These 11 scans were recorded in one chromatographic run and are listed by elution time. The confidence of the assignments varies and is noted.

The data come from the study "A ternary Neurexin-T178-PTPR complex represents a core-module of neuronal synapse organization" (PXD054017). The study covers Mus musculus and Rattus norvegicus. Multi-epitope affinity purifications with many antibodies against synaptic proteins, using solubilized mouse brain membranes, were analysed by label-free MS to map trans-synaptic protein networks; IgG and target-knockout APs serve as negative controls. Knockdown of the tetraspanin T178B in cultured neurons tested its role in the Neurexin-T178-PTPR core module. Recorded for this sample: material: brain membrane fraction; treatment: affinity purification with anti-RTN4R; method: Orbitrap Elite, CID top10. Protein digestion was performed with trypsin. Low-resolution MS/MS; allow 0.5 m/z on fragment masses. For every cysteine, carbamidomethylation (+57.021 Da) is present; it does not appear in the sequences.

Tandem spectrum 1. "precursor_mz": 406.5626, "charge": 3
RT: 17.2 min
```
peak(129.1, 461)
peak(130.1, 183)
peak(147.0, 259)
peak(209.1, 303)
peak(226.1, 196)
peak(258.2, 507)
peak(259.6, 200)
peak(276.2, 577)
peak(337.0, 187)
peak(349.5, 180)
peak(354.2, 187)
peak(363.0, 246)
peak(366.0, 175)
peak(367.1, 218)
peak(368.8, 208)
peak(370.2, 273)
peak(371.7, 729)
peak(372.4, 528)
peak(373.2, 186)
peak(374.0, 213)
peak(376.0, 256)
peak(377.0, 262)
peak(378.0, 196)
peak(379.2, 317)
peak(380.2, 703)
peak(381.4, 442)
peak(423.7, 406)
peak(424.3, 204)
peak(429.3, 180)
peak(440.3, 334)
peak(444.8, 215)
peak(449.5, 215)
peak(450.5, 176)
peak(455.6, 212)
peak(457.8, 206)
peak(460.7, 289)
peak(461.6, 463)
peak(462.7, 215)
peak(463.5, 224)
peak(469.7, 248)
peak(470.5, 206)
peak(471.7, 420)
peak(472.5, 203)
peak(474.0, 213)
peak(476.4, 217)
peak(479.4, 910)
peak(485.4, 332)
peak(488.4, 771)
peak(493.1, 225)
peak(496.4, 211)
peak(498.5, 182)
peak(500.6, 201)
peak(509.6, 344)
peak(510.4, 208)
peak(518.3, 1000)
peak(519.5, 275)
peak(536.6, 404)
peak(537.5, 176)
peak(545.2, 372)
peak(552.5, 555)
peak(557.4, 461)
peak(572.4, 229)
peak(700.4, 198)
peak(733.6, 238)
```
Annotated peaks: 147.0: y1, 276.2: y2, 518.3: y4, 733.6: y6, 423.7: y7(2+), 488.4: y8(2+), 552.5: y9(2+), 372.4: b3, 485.4: b4, 572.4: b5, 700.4: b6, 471.7: b8(2+), 536.6: b9(2+), 129.1: y1-H2O, 354.2: b3-H2O, 373.2: b3 iso1, 519.5: y4 iso1
Putative peptide: NKEISKIEEK, near certain, 99%
Elemental formula: C52H92N14O19
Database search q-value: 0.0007

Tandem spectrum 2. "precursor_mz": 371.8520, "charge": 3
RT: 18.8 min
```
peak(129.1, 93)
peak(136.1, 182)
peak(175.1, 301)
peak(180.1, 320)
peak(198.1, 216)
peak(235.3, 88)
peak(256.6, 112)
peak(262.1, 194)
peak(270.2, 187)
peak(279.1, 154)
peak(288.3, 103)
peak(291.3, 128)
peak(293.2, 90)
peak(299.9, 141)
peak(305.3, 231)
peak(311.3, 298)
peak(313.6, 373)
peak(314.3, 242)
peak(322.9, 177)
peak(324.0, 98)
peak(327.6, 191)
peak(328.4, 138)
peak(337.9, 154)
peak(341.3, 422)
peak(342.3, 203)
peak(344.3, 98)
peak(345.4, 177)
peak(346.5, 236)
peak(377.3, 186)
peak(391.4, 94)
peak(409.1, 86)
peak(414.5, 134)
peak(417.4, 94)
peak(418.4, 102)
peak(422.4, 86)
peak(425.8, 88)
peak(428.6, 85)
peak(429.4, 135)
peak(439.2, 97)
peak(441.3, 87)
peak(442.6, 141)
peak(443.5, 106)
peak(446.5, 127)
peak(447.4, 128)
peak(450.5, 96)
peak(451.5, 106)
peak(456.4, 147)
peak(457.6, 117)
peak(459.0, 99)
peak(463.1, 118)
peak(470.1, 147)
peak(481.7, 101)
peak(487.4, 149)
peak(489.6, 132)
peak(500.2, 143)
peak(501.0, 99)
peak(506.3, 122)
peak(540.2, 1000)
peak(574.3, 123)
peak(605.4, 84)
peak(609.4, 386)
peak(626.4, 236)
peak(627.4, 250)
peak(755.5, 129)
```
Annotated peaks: 175.1: y1, 180.1: y3(2+), 487.4: y4, 574.3: y5, 377.3: b3, 540.2: b4, 627.4: b5, 755.5: b6, 129.1: a1, 136.1: immonium Y
Putative peptide: RGYYSQPSR, near certain, 99%
Elemental formula: C48H72N16O15
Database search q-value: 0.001

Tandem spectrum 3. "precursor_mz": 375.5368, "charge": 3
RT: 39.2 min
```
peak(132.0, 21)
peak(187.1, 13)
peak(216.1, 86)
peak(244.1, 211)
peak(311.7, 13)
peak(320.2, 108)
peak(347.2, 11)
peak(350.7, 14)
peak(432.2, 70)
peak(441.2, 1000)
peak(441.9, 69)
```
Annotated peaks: 320.2: y6(2+), 441.2: y8(2+), 244.1: b2, 432.2: y8-H2O(2+), 216.1: a2
Putative peptide: GWELPGGRPR, toss-up, 60%

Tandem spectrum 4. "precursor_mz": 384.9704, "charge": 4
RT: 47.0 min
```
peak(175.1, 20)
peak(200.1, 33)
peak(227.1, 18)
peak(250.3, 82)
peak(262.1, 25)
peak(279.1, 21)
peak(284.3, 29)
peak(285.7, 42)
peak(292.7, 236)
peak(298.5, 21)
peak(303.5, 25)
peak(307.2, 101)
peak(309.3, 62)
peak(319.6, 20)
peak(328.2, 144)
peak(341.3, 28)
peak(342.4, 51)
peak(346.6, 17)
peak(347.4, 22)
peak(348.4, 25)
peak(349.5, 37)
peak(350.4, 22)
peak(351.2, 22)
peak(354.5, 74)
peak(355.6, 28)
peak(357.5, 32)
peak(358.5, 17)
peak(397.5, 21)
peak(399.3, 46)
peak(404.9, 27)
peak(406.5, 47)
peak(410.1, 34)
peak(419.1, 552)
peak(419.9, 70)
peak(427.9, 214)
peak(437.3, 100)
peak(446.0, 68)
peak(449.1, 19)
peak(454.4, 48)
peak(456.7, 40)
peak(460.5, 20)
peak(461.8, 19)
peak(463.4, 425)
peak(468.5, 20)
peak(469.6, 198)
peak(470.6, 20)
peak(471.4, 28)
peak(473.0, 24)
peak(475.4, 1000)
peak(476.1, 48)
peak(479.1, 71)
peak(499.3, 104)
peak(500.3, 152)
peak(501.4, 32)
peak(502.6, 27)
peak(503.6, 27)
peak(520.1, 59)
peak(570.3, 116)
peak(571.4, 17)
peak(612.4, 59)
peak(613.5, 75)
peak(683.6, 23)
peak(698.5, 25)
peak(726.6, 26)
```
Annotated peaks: 175.1: y1, 262.1: y2, 399.3: y3, 500.3: y4, 613.5: y5, 726.6: y6, 427.9: y7(2+), 463.4: y8(2+), 437.3: y11(3+), 475.4: y12(3+), 499.3: b4, 250.3: b4(2+), 612.4: b5, 683.6: b6, 419.1: y7-H2O(2+), 307.2: y5(2+) or b5(2+), 501.4: y4 iso1
Putative peptide: INRDIAQLLTHSR, near certain, 99%
Elemental formula: C65H113N23O20
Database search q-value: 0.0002

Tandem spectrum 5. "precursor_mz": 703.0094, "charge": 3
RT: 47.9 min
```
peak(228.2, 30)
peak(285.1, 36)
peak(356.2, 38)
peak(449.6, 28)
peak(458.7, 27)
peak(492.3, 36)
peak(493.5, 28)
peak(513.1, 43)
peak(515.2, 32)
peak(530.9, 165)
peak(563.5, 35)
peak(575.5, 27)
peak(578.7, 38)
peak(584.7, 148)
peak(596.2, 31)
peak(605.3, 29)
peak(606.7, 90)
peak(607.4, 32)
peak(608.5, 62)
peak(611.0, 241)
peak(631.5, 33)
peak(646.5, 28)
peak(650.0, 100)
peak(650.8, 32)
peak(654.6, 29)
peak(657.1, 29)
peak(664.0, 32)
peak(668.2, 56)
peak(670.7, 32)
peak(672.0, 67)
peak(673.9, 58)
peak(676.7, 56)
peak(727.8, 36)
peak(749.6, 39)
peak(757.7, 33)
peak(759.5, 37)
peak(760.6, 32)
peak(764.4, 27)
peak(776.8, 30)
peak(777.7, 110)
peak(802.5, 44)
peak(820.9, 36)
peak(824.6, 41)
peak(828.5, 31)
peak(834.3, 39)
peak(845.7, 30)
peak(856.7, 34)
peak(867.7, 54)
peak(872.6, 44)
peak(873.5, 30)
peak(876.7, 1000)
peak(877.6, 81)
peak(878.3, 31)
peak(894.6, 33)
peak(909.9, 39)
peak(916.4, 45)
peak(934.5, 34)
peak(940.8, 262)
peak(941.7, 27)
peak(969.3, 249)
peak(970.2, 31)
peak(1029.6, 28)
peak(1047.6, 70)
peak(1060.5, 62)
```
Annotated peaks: 876.7: y8, 530.9: y10(2+), 631.5: b7, 934.5: b10, 1047.6: b11, 877.6: y8 iso1
Putative peptide: QGTGSLSESSIPSISDTSTPR, very likely, 90%
Elemental formula: C85H143N25O37
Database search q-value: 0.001

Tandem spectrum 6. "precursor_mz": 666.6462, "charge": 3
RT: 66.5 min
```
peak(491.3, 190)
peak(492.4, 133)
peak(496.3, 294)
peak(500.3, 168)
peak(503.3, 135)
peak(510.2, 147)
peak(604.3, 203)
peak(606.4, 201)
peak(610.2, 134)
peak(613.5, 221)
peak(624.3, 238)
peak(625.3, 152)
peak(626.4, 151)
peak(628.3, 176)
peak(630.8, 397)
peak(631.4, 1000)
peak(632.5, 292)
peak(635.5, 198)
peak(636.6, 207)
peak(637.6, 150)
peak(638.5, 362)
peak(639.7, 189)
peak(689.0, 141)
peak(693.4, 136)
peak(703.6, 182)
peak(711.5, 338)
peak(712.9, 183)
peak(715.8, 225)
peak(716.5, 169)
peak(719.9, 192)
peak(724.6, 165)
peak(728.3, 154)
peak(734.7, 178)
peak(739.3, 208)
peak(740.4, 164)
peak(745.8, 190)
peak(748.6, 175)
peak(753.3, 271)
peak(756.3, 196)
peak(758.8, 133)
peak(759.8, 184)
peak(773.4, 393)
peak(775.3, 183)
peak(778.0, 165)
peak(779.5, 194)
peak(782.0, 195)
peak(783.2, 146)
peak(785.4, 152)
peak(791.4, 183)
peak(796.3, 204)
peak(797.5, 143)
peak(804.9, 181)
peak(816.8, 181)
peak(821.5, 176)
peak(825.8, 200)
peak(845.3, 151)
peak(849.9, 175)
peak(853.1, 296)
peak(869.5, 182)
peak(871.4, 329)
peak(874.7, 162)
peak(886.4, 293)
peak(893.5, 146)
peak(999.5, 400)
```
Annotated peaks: 496.3: y4, 624.3: y5, 711.5: y6, 871.4: y7, 613.5: y10(2+), 712.9: y12(2+), 748.6: y13(2+), 503.3: b4, 773.4: b7, 886.4: b8, 693.4: y6-H2O, 628.3: b6-NH3, 756.3: b7-NH3, 500.3: y8(2+) or b9(2+), 999.5: b9 or y8
Putative peptide: DCNLAAQLLQCSQTYGR, near certain, 99%
Elemental formula: C81H132N26O29S2
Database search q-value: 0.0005

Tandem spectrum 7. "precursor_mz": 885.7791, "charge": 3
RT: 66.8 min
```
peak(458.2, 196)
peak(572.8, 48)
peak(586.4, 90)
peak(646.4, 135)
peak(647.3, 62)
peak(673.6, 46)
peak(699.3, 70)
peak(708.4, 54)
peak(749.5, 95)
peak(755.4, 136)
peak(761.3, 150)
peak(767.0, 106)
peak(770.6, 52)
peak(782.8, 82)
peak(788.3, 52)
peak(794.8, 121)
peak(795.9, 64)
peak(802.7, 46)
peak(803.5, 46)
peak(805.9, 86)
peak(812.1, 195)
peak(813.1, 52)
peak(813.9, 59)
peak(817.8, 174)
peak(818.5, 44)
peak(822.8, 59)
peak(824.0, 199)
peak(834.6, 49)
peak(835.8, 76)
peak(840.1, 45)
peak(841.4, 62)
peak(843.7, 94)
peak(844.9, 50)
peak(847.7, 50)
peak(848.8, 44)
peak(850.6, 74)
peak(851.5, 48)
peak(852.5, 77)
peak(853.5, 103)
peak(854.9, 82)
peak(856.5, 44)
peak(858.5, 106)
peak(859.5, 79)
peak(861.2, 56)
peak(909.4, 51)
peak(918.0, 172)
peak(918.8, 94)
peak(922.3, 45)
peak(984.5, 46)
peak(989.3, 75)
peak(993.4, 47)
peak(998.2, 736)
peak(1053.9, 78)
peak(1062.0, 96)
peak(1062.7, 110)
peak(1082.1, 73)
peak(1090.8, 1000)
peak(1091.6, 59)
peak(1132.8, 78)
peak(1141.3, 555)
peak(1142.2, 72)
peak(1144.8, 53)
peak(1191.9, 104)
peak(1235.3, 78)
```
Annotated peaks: 458.2: y4, 586.4: y5, 699.3: y6, 1144.8: y10, 646.4: y11(2+), 767.0: y13(2+), 817.8: y14(2+), 918.0: y16(2+), 998.2: y17(2+), 1062.0: y18(2+), 1090.8: y19(2+), 1141.3: y20(2+), 761.3: y20(3+), 1191.9: y21(2+), 794.8: y21(3+), 1235.3: y22(2+), 824.0: y22(3+), 922.3: b17(2+)
Putative peptide: GESTTGQCNSTQLFGQFLLKPVSR, near certain, 99%
Elemental formula: C114H183N33O38S
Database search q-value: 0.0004

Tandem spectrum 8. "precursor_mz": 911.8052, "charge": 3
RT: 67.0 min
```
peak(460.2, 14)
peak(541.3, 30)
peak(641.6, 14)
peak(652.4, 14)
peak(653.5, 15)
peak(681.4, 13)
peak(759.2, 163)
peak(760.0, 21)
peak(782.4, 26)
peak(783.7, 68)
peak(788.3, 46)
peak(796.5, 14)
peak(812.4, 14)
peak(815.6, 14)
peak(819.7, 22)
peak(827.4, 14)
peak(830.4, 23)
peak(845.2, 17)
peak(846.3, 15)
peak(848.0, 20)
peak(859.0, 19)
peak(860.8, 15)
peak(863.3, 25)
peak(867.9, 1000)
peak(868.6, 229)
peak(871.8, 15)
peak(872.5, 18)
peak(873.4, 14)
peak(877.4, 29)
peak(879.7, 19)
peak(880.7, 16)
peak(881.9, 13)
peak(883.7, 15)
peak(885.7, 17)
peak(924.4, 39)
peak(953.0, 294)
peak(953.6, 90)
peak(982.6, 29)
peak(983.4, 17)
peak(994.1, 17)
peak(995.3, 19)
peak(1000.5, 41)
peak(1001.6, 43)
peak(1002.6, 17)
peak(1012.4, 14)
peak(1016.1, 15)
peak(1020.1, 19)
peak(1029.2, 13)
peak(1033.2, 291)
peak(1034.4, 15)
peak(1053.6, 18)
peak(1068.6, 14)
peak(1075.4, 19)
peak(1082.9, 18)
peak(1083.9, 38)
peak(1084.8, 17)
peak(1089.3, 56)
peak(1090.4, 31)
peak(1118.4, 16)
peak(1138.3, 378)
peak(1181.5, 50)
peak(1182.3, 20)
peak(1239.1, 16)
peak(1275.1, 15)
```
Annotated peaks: 1083.9: y10, 783.7: y15(2+), 867.9: y17(2+), 924.4: y18(2+), 953.0: y19(2+), 1089.3: y21(2+), 759.2: y22(3+), 1181.5: y23(2+), 830.4: b8, 1000.5: b10, 982.6: b10-H2O, 983.4: b10-H2O iso1, 1084.8: y10 iso1
Putative peptide: ADADSPLCGIPAPQGISSLTSAVPRPR, very likely, 90%
Elemental formula: C116H193N35O39S
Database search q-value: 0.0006

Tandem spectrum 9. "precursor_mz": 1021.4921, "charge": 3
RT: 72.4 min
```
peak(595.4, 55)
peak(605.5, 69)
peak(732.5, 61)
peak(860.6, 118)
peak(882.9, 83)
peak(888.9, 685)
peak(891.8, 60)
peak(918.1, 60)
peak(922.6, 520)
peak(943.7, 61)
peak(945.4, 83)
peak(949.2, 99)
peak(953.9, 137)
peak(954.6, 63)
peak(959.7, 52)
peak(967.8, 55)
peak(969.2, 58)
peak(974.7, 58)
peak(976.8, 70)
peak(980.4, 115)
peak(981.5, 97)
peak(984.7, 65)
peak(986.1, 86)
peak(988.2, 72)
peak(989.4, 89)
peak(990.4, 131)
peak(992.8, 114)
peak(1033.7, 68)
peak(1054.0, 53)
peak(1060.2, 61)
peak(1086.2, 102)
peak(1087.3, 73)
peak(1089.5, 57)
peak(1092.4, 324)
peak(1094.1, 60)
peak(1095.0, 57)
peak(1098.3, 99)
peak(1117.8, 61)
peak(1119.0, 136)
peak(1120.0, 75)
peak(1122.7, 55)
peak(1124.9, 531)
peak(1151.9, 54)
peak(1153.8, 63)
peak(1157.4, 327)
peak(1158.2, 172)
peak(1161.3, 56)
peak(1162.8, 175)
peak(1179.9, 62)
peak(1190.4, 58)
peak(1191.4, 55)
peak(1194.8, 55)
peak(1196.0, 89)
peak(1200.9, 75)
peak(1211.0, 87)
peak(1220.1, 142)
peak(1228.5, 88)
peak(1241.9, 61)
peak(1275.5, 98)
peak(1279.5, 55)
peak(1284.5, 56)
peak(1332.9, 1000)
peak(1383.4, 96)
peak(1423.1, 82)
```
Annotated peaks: 860.6: y15(2+), 918.1: y16(2+), 953.9: y17(2+), 1033.7: y18(2+), 1098.3: y19(2+), 1162.8: y20(2+), 1220.1: y21(2+), 1332.9: y23(2+), 888.9: y23(3+), 1383.4: y24(2+), 1157.4: b10, 1228.5: b11, 1211.0: y21-H2O(2+), 922.6: y24(3+) or b17(2+), 980.4: b18(2+) or b9-NH3, 1158.2: b10 iso1
Putative peptide: ALLTPQDEECADGDTEVDVIAEQLKFR, very likely, 90%
Elemental formula: C130H208N34O49S
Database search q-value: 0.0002

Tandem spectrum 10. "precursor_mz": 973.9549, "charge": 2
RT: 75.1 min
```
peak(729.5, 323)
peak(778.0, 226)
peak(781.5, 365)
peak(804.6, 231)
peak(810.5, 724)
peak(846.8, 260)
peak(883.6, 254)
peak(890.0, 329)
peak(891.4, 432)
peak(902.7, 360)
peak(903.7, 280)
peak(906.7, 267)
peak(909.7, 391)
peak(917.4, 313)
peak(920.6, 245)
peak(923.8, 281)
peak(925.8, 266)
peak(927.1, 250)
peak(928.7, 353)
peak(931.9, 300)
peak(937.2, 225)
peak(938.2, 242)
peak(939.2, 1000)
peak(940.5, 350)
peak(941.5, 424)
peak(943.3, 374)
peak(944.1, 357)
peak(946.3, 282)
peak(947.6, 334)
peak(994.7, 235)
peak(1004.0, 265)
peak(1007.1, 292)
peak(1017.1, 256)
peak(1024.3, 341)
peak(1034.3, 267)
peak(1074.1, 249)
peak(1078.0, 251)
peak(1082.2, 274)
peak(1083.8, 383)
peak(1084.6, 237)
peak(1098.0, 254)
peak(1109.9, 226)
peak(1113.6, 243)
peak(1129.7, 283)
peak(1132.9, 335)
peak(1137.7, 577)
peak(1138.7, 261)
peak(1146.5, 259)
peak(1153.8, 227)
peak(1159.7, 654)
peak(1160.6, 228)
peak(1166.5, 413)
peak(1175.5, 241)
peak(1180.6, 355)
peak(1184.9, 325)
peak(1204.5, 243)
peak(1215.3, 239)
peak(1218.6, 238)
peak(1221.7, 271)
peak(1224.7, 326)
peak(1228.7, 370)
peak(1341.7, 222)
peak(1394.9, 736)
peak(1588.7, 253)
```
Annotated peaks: 810.5: y8, 923.8: y9, 1166.5: y11, 781.5: b6, 1137.7: b9, 1224.7: b10, 1588.7: b14, 1138.7: b9 iso1
Putative peptide: (pyro)-QYTIEYDQISGSGYQLV, very likely, 90%
Elemental formula: C88H127N19O31
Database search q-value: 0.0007

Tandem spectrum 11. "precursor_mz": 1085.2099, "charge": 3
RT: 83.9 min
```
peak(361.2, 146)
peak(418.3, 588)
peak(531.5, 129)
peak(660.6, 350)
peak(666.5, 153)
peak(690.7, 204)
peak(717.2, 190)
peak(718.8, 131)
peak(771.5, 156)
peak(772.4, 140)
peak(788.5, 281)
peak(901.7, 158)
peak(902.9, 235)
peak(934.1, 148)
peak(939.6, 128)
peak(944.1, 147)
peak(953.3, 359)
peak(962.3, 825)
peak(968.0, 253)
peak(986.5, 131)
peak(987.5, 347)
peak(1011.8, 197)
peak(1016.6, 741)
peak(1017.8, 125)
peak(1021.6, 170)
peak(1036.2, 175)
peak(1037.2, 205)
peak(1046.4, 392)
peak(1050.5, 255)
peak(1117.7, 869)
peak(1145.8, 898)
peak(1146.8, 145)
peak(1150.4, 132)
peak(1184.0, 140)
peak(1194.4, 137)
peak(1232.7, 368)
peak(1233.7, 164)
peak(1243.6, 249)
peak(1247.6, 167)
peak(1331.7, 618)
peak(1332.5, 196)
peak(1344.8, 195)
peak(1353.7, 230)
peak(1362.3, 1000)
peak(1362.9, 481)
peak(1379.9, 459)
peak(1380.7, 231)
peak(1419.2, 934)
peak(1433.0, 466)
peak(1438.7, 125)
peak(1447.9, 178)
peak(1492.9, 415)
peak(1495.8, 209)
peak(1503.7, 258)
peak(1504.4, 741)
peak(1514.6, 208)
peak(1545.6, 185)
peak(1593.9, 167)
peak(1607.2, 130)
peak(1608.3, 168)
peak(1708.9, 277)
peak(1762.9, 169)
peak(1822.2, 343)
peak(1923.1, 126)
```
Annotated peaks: 361.2: y3, 418.3: y4, 531.5: y5, 660.6: y6, 788.5: y7, 901.7: y8, 1016.6: y9, 1145.8: y10, 1331.7: y11, 666.5: y11(2+), 1433.0: y12, 717.2: y12(2+), 1011.8: y17(2+), 1247.6: y21(2+), 1117.7: b10, 1232.7: b11, 1379.9: b12, 690.7: b12(2+), 1492.9: b13, 1593.9: b14, 1708.9: b15, 1822.2: b16, 1923.1: b17, 962.3: b17(2+), 1362.3: b23(2+), 1503.7: b26(2+), 771.5: y7-NH3, 986.5: b9-H2O, 987.5: b9-NH3, 953.3: b17-H2O(2+), 1046.4: b18-H2O(2+), 1545.6: b27-H2O(2+) or y13, 1017.8: y9 iso1, 1146.8: y10 iso1, 1380.7: b12 iso1
Putative peptide: VLVDNGYENIDFITDITWEDLQEIGITK, near certain, 99%
Elemental formula: C147H225N33O50
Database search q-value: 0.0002